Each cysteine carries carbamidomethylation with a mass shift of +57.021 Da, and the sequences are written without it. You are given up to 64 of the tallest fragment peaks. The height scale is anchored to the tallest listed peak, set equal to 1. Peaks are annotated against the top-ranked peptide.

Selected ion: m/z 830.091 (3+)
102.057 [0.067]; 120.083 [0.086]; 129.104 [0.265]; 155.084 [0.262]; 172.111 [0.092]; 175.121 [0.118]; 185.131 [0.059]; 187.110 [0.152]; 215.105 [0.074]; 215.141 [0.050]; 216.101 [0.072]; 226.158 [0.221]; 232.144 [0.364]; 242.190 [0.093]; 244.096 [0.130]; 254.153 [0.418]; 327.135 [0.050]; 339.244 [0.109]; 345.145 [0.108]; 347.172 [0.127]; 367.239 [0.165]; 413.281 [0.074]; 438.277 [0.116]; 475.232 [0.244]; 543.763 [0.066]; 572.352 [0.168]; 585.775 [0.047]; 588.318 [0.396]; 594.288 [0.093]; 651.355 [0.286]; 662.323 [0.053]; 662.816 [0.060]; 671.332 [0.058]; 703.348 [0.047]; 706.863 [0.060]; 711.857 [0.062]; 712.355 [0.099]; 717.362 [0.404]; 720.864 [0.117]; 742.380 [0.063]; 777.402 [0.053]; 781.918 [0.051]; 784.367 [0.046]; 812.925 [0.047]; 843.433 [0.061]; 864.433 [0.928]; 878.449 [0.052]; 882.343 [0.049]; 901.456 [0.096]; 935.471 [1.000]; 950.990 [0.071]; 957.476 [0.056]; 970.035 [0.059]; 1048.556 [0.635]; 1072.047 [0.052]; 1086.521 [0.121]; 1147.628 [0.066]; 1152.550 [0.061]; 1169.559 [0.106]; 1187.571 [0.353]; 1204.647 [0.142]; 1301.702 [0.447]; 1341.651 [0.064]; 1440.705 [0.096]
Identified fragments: 175.121 is y1 | 232.144 is y2 | 347.172 is y3 | 475.232 is y4 | 588.318 is y5 | 717.362 is y6 | 864.433 is y7 | 935.471 is y8 | 1048.556 is y9 | 1147.628 is y10 | 1204.647 is y11 | 1301.702 is y12 | 651.355 is y12(2+) | 242.190 is b2 | 742.380 is b6 | 843.433 is b7 | 957.476 is b8 | 1086.521 is b9 | 543.763 is b9(2+) | 1187.571 is b10 | 594.288 is b10(2+) | 1341.651 is b12 | 671.332 is b12(2+) | 1440.705 is b13 | 720.864 is b13(2+) | 777.402 is b14(2+) | 812.925 is b15(2+) | 1169.559 is b10-H2O | 585.775 is b10-NH3(2+) | 662.323 is b12-H2O(2+) | 662.816 is b12-NH3(2+) | 711.857 is b13-H2O(2+) | 712.355 is b13-NH3(2+) | 155.084 is internal PG | 185.131 is internal IA | 216.101 is internal TN | 244.096 is internal NE | 254.153 is internal PGV | 327.135 is internal NET-H2O | 345.145 is internal NET | 367.239 is internal PGVI | 438.277 is internal PGVIA | 102.057 is immonium E | 120.083 is immonium F
Peptide call: LKEQNETNETPGVIAFELQDGR [near certain]
Molecular formula: C106H170N30O39
Calculated mass: 2487.2241 Da
Intensity explained: 82%
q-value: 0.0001
Taxon: Carnobacterium maltaromaticum
Measured neutral mass: 2487.251 Da
Residues the ladder does not order: L1-K2, E3-E6

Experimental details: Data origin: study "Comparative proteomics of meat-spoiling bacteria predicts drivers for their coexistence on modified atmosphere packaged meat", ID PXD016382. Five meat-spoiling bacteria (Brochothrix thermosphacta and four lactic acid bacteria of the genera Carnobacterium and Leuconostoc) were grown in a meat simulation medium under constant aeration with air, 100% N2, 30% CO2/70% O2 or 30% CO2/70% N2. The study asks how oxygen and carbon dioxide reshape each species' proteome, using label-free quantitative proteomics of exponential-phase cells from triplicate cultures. Enzymatic digestion was performed using trypsin. MS instrument: Q Exactive HF-X | fragmentation: HCD.